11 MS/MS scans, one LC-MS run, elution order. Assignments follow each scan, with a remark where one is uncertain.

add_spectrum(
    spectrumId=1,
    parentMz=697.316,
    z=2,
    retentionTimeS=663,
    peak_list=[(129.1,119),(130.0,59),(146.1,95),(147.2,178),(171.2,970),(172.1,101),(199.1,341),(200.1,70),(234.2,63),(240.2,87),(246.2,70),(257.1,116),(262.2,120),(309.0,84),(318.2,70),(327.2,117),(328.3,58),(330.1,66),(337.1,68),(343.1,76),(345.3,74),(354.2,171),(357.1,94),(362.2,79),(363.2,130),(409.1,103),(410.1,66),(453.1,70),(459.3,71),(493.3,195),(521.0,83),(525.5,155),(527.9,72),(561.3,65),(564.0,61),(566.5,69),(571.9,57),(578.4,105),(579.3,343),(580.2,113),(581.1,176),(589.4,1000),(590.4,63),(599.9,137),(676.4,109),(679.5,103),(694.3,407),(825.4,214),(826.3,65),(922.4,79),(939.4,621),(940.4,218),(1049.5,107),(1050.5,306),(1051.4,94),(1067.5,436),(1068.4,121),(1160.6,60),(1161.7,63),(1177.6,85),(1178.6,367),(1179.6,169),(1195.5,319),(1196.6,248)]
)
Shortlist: {"VVQQNMDSETN[+0.9840]K": "very strong"}
Explained peaks: y1 (147.2), y2 (262.2), y3 (363.2), y5 (579.3), y6 (694.3), y7 (825.4), y8 (939.4), y9 (1067.5), y10 (1195.5), b2 (199.1), b3 (327.2), y1-18 (129.1), y3-18 (345.3), y5-18 (561.3), y6-18 (676.4), y8-17 (922.4), y9-18 (1049.5), y10-18^2 (589.4), a2 (171.2), y5 isotope (580.2), y7 isotope (826.3), y8 isotope (940.4), y9 isotope (1068.4), y10 isotope (1196.6)

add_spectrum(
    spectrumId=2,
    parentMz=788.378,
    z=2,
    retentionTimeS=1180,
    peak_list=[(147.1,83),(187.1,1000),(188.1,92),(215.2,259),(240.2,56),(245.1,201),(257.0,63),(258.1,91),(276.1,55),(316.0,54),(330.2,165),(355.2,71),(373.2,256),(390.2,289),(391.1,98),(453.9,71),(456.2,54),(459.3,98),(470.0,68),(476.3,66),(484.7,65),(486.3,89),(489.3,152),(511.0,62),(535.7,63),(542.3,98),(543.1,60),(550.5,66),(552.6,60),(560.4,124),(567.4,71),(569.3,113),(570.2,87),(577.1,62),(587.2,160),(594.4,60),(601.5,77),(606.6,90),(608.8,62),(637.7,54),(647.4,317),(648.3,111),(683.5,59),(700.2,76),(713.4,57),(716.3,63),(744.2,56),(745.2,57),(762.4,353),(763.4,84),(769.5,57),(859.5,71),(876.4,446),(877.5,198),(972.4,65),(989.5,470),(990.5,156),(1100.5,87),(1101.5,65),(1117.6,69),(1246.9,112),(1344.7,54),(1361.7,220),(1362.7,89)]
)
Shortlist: {"TIN[+0.9840]EQLNDSAVNEK": "very strong"}
Explained peaks: y1 (147.1), y2 (276.1), y3 (390.2), y4 (489.3), y5 (560.4), y6 (647.4), y7 (762.4), y8 (876.4), y9 (989.5), y10 (1117.6), y12 (1361.7), b2 (215.2), b3 (330.2), b4 (459.3), b5 (587.2), y2-18 (258.1), y3-17 (373.2), y5-18 (542.3), y8-17 (859.5), y9-18^2 (486.3), y10-17 (1100.5), y12-17 (1344.7), b5-18 (569.3), b6-17 (683.5), a2 (187.1), y3 isotope (391.1), y6 isotope (648.3), y7 isotope (763.4), y8 isotope (877.5), y9 isotope (990.5), y10-17 isotope (1101.5), y12 isotope (1362.7)

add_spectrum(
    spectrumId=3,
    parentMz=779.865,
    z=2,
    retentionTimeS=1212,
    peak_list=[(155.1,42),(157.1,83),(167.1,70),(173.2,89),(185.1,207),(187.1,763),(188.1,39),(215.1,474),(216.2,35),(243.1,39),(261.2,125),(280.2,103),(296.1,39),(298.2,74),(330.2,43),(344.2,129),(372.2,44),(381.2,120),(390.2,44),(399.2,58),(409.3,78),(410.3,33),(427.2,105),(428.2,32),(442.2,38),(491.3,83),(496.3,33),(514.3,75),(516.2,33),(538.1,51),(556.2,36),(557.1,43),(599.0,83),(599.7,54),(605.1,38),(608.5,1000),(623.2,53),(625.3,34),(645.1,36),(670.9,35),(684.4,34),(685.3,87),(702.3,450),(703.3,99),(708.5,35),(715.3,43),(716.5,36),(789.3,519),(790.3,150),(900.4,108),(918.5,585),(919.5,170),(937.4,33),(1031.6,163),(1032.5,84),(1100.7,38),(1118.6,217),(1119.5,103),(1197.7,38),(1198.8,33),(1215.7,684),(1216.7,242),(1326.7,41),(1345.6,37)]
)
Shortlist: {"DVQ[+0.9840]PSIESPNTENK": "very strong"}
Explained peaks: y2 (261.2), y3 (390.2), y4 (491.3), y6 (702.3), y7 (789.3), y8 (918.5), y9 (1031.6), y9^2 (516.2), y10 (1118.6), y11 (1215.7), y11^2 (608.5), b2 (215.1), b3 (344.2), y2-18 (243.1), y3-18 (372.2), y6-18 (684.4), y6-17 (685.3), y8-18 (900.4), y10-18 (1100.7), y11-18 (1197.7), y12-18 (1326.7), b6-18 (623.2), b9-17 (937.4), a2 (187.1), y6 isotope (703.3), y7 isotope (790.3), y8 isotope (919.5), y9 isotope (1032.5), y10 isotope (1119.5), y11-18 isotope (1198.8), y11 isotope (1216.7)

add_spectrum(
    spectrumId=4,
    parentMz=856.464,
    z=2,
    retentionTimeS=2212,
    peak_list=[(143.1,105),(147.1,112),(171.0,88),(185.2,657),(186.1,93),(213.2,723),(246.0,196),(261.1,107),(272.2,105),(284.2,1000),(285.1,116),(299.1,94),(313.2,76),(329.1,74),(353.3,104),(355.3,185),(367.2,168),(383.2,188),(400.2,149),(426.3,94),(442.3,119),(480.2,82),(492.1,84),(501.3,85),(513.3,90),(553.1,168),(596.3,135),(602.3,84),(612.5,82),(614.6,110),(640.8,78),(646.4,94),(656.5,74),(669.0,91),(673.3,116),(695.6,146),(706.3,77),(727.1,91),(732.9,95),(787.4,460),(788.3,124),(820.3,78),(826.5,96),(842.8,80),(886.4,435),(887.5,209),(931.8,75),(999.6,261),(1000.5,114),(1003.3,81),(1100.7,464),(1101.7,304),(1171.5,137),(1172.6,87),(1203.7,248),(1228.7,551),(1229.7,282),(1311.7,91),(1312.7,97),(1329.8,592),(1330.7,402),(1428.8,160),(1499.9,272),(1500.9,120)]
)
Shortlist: {"VIAVTGATLVND[-18.0106]DSLNK": "very weak", "VIAVTGATLVNDD[-18.0106]SLNK": "very weak", "VIAVTGATLVNDDS[-18.0106]LNK": "very weak"}
Explained peaks (best match): y1 (147.1), y2 (261.1), y6 (673.3), y7 (787.4), y8 (886.4), y9 (999.6), y10 (1100.7), y11 (1171.5), y12 (1228.7), y13 (1329.8), y14 (1428.8), y15 (1499.9), b2 (213.2), b3 (284.2), b7 (612.5), b9 (826.5), y13-18 (1311.7), y13-17 (1312.7), b8-18 (695.6), a2 (185.2), a4 (355.3), y7 isotope (788.3), y8 isotope (887.5), y9 isotope (1000.5), y10 isotope (1101.7), y11 isotope (1172.6), y12 isotope (1229.7), y13 isotope (1330.7), y15 isotope (1500.9)

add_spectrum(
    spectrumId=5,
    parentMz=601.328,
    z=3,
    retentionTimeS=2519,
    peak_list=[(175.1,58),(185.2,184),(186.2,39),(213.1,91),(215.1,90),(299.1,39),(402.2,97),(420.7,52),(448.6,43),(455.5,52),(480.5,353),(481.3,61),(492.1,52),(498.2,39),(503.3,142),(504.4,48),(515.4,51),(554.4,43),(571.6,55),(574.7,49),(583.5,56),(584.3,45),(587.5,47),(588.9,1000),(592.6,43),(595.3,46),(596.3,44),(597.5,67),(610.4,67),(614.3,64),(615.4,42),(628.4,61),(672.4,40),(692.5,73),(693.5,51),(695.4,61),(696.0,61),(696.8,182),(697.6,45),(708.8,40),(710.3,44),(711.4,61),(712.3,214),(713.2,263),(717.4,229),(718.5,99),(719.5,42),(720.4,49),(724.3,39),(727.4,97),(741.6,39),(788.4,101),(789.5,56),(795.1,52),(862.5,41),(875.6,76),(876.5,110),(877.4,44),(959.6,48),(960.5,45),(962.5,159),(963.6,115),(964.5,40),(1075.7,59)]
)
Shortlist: {"IVSQ[+0.9840]NALISSADVTNIR": "weak", "IVSQN[+0.9840]ALISSADVTNIR": "weak"}
Explained peaks (best match): y1 (175.1), y3 (402.2), y4 (503.3), y6 (717.4), y7 (788.4), y8 (875.6), y9 (962.5), b2 (213.1), b4^2 (215.1), b6 (614.3), b7 (727.4), b7-17 (710.3), a2 (185.2), y4 isotope (504.4), y6 isotope (718.5), y7 isotope (789.5), y9 isotope (963.6)

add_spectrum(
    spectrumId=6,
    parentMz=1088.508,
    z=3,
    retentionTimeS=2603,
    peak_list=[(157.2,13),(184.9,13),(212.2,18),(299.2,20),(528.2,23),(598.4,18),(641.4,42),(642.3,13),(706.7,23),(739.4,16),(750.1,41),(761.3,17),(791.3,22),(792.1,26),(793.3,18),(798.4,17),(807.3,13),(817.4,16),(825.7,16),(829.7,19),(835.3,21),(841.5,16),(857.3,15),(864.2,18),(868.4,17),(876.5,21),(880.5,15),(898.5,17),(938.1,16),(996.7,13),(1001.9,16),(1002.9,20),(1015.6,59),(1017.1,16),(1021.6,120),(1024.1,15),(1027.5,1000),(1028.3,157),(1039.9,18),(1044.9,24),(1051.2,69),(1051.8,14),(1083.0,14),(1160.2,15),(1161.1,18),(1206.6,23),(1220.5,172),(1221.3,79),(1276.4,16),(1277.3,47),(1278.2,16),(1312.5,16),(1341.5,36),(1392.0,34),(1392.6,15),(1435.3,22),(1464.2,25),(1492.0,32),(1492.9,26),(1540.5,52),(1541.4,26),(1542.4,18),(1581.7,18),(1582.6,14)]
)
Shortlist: {"LAPGGSTGAIPFRIEGASPYDQSN[+0.9840]DYSYNSK": "weak", "LAPGGSTGAIPFRIEGASPYDQ[+0.9840]SNDYSYNSK": "weak"}
Explained peaks (best match): y7 (876.5), y10 (1206.6), y13^2 (791.3), y21^2 (1220.5), y28^2 (1492.0), y29^2 (1540.5), y29^3 (1027.5), y30^3 (1051.2), b8 (641.4), b8 isotope (642.3)

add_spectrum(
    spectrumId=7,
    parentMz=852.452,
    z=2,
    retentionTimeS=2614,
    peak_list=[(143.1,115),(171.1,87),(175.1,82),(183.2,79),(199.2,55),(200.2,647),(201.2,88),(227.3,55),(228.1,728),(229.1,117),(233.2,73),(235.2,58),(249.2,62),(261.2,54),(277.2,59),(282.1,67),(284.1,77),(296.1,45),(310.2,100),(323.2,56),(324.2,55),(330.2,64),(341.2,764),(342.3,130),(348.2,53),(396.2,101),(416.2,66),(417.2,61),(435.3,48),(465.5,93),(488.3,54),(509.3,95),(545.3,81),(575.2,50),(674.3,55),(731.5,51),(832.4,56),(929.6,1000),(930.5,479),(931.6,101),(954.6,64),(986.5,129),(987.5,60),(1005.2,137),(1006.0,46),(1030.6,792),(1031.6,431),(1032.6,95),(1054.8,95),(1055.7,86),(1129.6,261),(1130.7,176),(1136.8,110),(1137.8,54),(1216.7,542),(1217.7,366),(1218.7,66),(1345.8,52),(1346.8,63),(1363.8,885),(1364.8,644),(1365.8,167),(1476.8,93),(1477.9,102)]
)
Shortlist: {"NLIFSVTPTGQ[+0.9840]ELQR": "moderate", "NLIFSVTPTGQELQ[+0.9840]R": "very weak"}
Explained peaks (best match): y1 (175.1), y3 (416.2), y4 (545.3), y6 (731.5), y7 (832.4), y8 (929.6), y8^2 (465.5), y9 (1030.6), y10 (1129.6), y11 (1216.7), y12 (1363.8), y13 (1476.8), b2 (228.1), b3 (341.2), b4 (488.3), b5 (575.2), y12-18 (1345.8), y12-17 (1346.8), b3-18 (323.2), a2 (200.2), y8 isotope (930.5), y9 isotope (1031.6), y10 isotope (1130.7), y11 isotope (1217.7), y12 isotope (1364.8), y13 isotope (1477.9)

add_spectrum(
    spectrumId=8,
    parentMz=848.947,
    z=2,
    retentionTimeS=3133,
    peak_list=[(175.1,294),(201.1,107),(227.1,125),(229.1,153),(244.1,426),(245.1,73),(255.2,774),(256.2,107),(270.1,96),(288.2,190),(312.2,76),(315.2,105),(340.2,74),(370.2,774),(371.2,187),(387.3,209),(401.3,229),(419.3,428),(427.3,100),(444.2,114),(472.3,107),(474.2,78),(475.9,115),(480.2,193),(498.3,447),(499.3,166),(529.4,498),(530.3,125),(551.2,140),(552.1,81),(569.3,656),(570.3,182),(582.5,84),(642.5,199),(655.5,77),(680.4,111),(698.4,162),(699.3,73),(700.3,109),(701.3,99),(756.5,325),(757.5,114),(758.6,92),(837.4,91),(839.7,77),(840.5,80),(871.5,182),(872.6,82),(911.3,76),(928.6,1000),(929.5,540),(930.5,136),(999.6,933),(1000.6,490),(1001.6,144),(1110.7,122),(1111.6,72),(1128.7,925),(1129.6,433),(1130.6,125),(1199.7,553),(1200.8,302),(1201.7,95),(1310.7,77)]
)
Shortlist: {"[+27.9949]-LLDQAEAGDNIGALLR": "strong"}
Explained peaks: y1 (175.1), y2 (288.2), y3 (401.3), y4 (472.3), y5 (529.4), y6 (642.5), y7 (756.5), y8 (871.5), y9 (928.6), y10 (999.6), y11 (1128.7), y12 (1199.7), b2 (255.2), b3 (370.2), b4 (498.3), b5 (569.3), b6 (698.4), y8-18^2 (427.3), y11-18 (1110.7), y13-17 (1310.7), y13-18^2 (655.5), b4-18 (480.2), b6-18 (680.4), a2 (227.1), b3 isotope (371.2), b4 isotope (499.3), y5 isotope (530.3), b5 isotope (570.3), b6 isotope (699.3), y7 isotope (757.5), y8 isotope (872.6), y9 isotope (929.5), y10 isotope (1000.6), y11 isotope (1129.6), y12 isotope (1200.8)

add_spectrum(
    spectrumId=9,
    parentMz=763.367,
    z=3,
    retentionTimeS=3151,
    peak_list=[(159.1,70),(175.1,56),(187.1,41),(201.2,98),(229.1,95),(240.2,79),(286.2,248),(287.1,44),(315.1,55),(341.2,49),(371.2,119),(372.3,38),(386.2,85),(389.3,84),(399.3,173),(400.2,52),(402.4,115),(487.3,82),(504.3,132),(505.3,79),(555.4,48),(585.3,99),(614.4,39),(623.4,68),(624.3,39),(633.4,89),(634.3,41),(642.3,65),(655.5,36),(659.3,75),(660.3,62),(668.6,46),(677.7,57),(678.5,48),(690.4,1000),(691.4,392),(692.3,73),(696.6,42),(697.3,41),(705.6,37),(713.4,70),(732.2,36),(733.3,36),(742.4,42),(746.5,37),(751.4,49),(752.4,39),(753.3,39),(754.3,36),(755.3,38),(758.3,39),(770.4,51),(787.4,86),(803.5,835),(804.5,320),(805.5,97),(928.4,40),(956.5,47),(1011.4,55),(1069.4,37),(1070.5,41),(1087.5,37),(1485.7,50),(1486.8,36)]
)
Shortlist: {"DLGIWQGDTTGD[-18.0106]LMLGEDLTR": "weak", "DLGIWQGD[-18.0106]TTGDLMLGEDLTR": "very weak", "DLGIWQGDT[-18.0106]TGDLMLGEDLTR": "very weak", "DLGIWQGDTT[-18.0106]GDLMLGEDLTR": "very weak"}
Explained peaks (best match): y1 (175.1), y3 (389.3), y4 (504.3), y5 (633.4), y6 (690.4), y7 (803.5), y7^2 (402.4), b2 (229.1), b3 (286.2), b4 (399.3), b5 (585.3), b6 (713.4), b7 (770.4), b10 (1087.5), b14 (1485.7), y4-17 (487.3), b7-17 (753.3), b10-17 (1070.5), a2 (201.2), a7 (742.4), y3-18 or a4 (371.2), immonium W (159.1), b4 isotope (400.2), y5 isotope (634.3), y6 isotope (691.4), y7 isotope (804.5), b14 isotope (1486.8)

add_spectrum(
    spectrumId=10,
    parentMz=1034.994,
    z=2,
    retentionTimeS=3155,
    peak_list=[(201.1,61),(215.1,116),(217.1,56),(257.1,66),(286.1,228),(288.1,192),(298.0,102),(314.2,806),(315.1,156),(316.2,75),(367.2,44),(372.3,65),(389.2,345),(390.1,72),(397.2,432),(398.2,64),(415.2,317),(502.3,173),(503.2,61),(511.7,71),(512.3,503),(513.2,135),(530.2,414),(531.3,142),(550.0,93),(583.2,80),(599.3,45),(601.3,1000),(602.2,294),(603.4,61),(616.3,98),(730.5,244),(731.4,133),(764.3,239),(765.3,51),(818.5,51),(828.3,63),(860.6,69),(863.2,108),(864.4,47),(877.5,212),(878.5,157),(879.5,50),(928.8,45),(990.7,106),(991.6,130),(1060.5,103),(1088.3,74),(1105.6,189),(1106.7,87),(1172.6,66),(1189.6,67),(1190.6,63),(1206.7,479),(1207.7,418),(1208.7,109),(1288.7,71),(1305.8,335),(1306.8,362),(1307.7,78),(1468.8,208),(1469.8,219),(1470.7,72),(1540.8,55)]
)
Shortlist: {"[+27.9949]-GEVTDAYVTDLFNNLNQK": "strong"}
Explained peaks: y3 (389.2), y4 (502.3), y5 (616.3), y6 (730.5), y7 (877.5), y8 (990.7), y9 (1105.6), y10 (1206.7), y11 (1305.8), y12 (1468.8), b2 (215.1), b3 (314.2), b4 (415.2), b5 (530.2), b6 (601.3), b7 (764.3), b8 (863.2), y2-18 (257.1), y3-17 (372.3), y5-17 (599.3), y10-17 (1189.6), y11-17 (1288.7), b4-18 (397.2), b5-18 (512.3), b6-18 (583.2), a3 (286.1), y3 isotope (390.1), y4 isotope (503.2), b5-18 isotope (513.2), b5 isotope (531.3), b6 isotope (602.2), y6 isotope (731.4), b7 isotope (765.3), b8 isotope (864.4), y9 isotope (1106.7), y10-17 isotope (1190.6), y10 isotope (1207.7), y12 isotope (1469.8)

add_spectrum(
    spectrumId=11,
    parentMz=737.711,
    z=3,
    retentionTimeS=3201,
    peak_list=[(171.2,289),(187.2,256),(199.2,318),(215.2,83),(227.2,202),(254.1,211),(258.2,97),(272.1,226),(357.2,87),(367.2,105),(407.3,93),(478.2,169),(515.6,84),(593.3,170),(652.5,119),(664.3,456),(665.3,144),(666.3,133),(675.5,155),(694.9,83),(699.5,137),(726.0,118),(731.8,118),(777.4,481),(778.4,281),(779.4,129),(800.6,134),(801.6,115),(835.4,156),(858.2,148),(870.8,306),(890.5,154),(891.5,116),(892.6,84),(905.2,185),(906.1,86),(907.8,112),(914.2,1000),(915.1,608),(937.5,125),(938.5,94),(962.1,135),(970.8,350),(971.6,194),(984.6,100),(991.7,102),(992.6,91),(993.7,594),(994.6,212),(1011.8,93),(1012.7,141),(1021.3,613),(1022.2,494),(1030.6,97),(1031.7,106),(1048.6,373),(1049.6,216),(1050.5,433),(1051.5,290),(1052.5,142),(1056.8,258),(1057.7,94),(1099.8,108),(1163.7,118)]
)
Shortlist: {"VATISANEELIGTLIADAMEK + a sodium ion in place of a proton (+21.982 Da) (site open)": "strong"}
Explained peaks: y3 (407.3), y4 (478.2), y5 (593.3), y6 (664.3), y7 (777.4), y8 (890.5), y10 (1048.6), y16^2 (870.8), y17^2 (914.2), y18^2 (970.8), y19^2 (1021.3), y20^2 (1056.8), b2 (171.2), b3 (272.1), b9 (937.5), b10 (1050.5), b11 (1163.7), y2-18 (258.2), b13-18^2 (652.5), p-18^3 (731.8), y6 isotope (665.3), y7 isotope (778.4), b9 isotope (938.5), y10 isotope (1049.6), b10 isotope (1051.5)

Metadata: Conditions of this sample: organism: Ruminiclostridium cellulolyticum + Desulfovibrio vulgaris + Methanospirillum hungatei + Methanosaeta concilii; strain: H10 + Hildenborough + JF-1 + GP6; material: cells (quad-culture cell pellet); medium: modified VM medium with 10 g/L cellulose. The peptides come from proteins digested with trypsin. MS/MS on LTQ Orbitrap Elite, fragmentation by HCD. Expect fragment mass errors of up to 0.5 m/z.